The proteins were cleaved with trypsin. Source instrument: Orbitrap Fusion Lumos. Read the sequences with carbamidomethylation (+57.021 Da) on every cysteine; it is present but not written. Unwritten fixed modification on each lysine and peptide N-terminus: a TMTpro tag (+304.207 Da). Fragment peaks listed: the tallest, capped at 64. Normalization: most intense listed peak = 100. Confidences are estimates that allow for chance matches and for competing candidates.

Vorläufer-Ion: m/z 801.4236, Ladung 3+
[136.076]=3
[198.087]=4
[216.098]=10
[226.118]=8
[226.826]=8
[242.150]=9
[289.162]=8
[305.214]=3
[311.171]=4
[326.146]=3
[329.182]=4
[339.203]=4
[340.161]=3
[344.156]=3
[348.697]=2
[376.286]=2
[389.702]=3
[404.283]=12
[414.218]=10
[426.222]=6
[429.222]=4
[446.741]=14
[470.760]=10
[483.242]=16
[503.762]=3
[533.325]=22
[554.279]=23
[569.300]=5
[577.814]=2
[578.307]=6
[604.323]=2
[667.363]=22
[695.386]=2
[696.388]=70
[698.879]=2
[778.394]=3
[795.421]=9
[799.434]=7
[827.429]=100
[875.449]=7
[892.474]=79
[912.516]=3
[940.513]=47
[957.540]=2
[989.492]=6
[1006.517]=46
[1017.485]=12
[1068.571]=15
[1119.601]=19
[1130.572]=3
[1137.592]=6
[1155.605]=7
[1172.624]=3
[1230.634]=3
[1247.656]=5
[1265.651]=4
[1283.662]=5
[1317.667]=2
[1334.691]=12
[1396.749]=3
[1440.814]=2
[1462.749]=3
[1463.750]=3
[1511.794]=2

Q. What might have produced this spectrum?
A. VEYMLQSQINPQLAGHGGR - 99%

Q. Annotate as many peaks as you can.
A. 289.16 y3; 426.22 y4; 483.24 y5; 554.28 y6; 667.36 y7; 795.42 y8; 892.47 y9; 446.74 y9²⁺; 1006.52 y10; 503.76 y10²⁺; 1119.60 y11; 1247.66 y12; 1334.69 y13; 1462.75 y14; 404.28 b1; 533.33 b2; 696.39 b3; 827.43 b4; 940.51 b5; 1068.57 b6; 1155.61 b7; 1283.66 b8; 1396.75 b9; 778.39 y8-NH3; 389.70 y8-NH3²⁺; 875.45 y9-NH3; 989.49 y10-NH3; 1230.63 y12-NH3; 1317.67 y13-NH3; 1137.59 b7-H2O; 1265.65 b8-H2O; 376.29 a1; 799.43 a4; 912.52 a5; 198.09 internal QS-H2O; 216.10 internal QS; 226.12 internal PQ; 242.15 internal LQ; 311.17 internal LQS-H2O; 326.15 internal QSQ-H2O; 329.18 internal LQS; 339.20 internal PQL; 340.16 internal NPQ; 344.16 internal QSQ; 604.32 internal PQLAGH; 136.08 imm. Y; 305.21 cleaved tag; 1463.75 y14 iso1

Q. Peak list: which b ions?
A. b1, b2, b3, b4, b5, b6, b7, b8 and b9.

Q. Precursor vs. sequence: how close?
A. Theoretical m/z 801.4238; mass error -0.3 ppm.

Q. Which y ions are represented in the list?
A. y3, y4, y5, y6, y7, y8, y9, y10, y11, y12, y13 and y14.